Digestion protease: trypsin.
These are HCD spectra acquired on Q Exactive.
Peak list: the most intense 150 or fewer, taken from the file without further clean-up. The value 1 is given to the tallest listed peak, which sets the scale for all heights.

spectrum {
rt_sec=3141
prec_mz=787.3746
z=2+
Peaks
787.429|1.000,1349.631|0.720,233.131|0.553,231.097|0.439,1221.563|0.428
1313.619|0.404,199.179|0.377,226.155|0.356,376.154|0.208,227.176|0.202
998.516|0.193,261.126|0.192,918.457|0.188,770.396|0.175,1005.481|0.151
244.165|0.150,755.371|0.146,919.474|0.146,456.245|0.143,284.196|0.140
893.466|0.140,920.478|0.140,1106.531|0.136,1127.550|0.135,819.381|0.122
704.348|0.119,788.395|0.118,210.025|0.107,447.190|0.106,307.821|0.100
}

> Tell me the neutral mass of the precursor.
In daltons, 1572.735, from (m/z − 1.00728) × 2.

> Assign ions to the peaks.
y2 at 231.097; y4 at 456.245; y7 at 770.396; y9 at 998.516; y10 at 1127.550; y12 at 1313.619; b2 at 261.126; b3 at 376.154; b4 at 447.190; a2 at 233.131; p-CH4SO++ at 755.371; internal PK at 226.155

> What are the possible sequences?
M(ox)LDAEDIVNTPKPD
Estimated probability: 99%

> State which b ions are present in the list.
b2, b3 and b4.

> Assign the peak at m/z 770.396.
The identity of the m/z 770.396 peak is y7: the last 7 residues (VNTPKPD), charge 1+.

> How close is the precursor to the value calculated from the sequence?
From the calculated m/z, 787.3743, an error of +0.3 ppm follows.